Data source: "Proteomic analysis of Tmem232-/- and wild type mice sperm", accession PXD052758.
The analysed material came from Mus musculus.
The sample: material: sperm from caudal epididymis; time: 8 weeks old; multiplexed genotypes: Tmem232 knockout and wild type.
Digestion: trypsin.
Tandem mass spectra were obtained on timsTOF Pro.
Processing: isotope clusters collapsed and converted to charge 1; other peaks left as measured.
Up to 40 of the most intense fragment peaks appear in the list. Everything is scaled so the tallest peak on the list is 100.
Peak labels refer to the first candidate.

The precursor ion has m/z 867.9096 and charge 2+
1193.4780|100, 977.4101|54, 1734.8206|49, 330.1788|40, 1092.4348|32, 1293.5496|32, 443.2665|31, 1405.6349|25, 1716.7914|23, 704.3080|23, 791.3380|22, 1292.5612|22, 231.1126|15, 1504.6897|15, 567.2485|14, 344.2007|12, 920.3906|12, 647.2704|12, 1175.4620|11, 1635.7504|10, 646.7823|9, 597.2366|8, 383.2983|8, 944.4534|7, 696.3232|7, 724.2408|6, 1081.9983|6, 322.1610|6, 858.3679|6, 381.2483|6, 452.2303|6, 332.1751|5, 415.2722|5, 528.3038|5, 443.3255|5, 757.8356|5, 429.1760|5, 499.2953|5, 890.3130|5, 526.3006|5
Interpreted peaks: y(3) +NYR (452.2303) | y(4) +D (567.2485) | y(5) +H (704.3080) | y(6) +S (791.3380) | y(7) +E (920.3906) | y(8) +G (977.4101) | y(9) +D (1092.4348) | y(10) +T (1193.4780) | y(10)(2+) (597.2366) | y(11) +V (1292.5612) | y(11)(2+) (646.7823) | y(12) +I (1405.6349) | y(13) +V (1504.6897) | y(14) +M (1635.7504) | b(2) +VM (231.1126) | b(3) +V (330.1788) | b(4) +I (443.2665) | y(10)-18 (1175.4620) | a(4) (415.2722) | MVI internal (344.2007)
Top hit: VMVIVTDGESHDNYR - 99%
Mods: none
Matched intensity: 69%
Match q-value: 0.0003
Taxon: Mus musculus
Precursor neutral mass: 1733.805 Da
Order taken from the database: N13-R15